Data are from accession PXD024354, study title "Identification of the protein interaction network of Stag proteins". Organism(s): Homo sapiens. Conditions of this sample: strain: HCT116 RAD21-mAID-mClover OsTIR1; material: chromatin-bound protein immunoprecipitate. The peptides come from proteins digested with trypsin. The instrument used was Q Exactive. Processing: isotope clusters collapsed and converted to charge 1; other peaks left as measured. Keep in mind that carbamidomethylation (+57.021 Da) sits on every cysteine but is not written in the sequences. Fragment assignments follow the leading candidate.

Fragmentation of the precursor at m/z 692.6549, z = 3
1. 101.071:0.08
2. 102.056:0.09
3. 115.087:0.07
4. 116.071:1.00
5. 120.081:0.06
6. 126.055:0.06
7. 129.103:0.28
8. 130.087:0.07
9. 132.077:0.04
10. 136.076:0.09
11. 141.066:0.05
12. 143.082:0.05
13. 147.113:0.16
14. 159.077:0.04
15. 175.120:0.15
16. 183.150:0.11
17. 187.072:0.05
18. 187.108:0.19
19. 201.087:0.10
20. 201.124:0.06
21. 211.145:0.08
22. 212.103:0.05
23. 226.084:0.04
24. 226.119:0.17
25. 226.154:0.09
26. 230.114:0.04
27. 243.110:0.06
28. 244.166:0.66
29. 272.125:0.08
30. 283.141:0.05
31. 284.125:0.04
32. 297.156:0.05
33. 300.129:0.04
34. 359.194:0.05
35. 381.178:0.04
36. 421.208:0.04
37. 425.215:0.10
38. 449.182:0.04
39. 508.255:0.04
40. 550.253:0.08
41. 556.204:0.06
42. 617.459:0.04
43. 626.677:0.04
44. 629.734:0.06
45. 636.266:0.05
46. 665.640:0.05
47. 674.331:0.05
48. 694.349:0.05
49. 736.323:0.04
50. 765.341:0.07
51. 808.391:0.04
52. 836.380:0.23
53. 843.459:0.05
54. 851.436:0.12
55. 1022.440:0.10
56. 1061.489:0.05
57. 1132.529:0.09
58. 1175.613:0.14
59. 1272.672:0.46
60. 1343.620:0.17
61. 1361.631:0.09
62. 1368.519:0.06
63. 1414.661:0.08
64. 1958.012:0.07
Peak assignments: 101.071 = imm. Q | 102.056 = imm. E | 116.071 = y1+ | 159.077 = a2+ | 187.072 = b2+ | 187.108 = y2+ | 272.125 = int(AAE) | 284.125 = b3+ | 297.156 = int(QAP) | 381.178 = b4+ | 421.208 = int(PPPE) | 425.215 = int(QAPQ) | 550.253 = int(PPPEE) | 736.323 = b7+ | 1022.440 = b10+
Putative peptide: ADPPPEESQAPQAQTAAAEAP - 90%
Modifications: none
Elemental formula: C87H134N24O35
Calculated mass: 2074.9443 Da
Cleavages seen: 7 of 20
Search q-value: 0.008
Protein's organism: Homo sapiens
Neutral mass: 2074.943 Da